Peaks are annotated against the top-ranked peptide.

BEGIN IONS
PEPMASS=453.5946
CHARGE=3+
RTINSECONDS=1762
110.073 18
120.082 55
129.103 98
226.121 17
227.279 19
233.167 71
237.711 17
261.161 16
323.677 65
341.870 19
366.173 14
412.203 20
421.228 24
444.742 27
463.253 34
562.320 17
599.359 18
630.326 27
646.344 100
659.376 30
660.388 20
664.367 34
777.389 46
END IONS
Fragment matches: 129.103 is b2++, 463.253 is y5, 659.376 is y7, 599.359 is b6, 562.320 is y6
Candidate sequences:
  KKPSSATPVATSGK (90%)
Modified residues: none
Mass error: +4.0 ppm
Explained intensity: 24%
Backbone bonds with an ion: 5 of 13
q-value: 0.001
Protein's organism: Homo sapiens
Residues whose order the peaks leave open: P3-A6, A10-K14

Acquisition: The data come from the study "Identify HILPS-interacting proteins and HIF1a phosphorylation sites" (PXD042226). In terms of species, the sample is from Homo sapiens. Recorded for this sample: material: RNA pull-down eluate; treatment: bait: biotinylated sense HILPS RNA. Proteolysis: trypsin. Setup: Q Exactive, HCD.